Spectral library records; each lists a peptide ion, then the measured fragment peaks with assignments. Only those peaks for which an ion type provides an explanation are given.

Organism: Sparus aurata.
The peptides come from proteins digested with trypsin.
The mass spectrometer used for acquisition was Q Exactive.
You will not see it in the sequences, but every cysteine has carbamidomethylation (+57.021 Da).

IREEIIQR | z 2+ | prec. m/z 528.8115
-----
(86.097,100) [imm L/I]
(175.118,54) [y1]
(84.045,33) [imm E-18]
(101.071,28) [imm Q]
(253.164,20) [b2-17]
(102.055,19) [imm E]
(787.426,15) [y6]
(641.357,12) [b5]
(112.087,11) [imm R-17]
(520.296,10) [prec-17^2]
(754.441,9) [b6]
(286.149,8) [y2-17]
(882.497,7) [b7]
(399.233,6) [b3]
(926.502,6) [y7-17]
-----
P(correct): 0.98

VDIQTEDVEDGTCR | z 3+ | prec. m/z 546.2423
-----
(608.243,100) [y5]
(493.216,90) [y4]
(737.284,66) [y6]
(175.118,30) [y1]
(719.274,29) [y6-18]
(187.107,24) [a2]
(335.148,23) [y2]
(242.149,22) [int IQ]
(215.102,22) [b2]
(201.122,21) [int DI-28]
(133.042,20) [imm C(cam)]
(801.358,17) [b7]
(229.117,16) [int DI]
(227.065,14) [int ED-18]
(346.122,13) [int TED]
(456.243,13) [b4]
(245.076,13) [int ED]
(436.194,12) [y3]
(328.185,12) [b3]
(474.181,12) [int QTED]
(318.122,10) [y2-17]
(231.096,9) [int TE]
(357.175,9) [int DIQ]
(951.379,9) [y8]
(213.086,9) [int TE-18]
(783.350,8) [b7-18]
(203.101,8) [int TE-28]
(836.352,8) [y7]
(590.231,8) [y5-18]
(539.281,7) [b5-18]
-----
P(correct): 0.99

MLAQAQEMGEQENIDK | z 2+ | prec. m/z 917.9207
-----
(217.136,100) [a2]
(1391.602,72) [y12]
(932.426,69) [y8]
(245.131,68) [b2]
(200.101,59) [int AQ]
(1063.463,52) [y9]
(1192.508,52) [y10]
(316.167,47) [b3]
(262.138,41) [y2]
(1303.541,41) [y11-17]
(1320.564,36) [y11]
(129.101,30) [y1-18]
(147.112,25) [y1]
(746.363,25) [y6]
(489.264,24) [y4]
(444.225,23) [b4]
(1590.693,21) [y14]
(618.305,18) [y5]
(311.133,16) [int AQE-18]
(515.262,16) [b5]
(313.185,14) [int LAQ]
(329.144,13) [int AQE]
(751.330,13) [y13-18^2]
(427.199,12) [b4-17]
(1502.635,12) [y13-17]
(375.221,12) [y3]
(130.085,11) [y1-17]
(258.107,10) [int QE]
(185.127,10) [int LA]
(1519.656,10) [y13]
(1174.494,9) [y10-18]
(729.336,9) [y6-17]
-----
P(correct): 0.99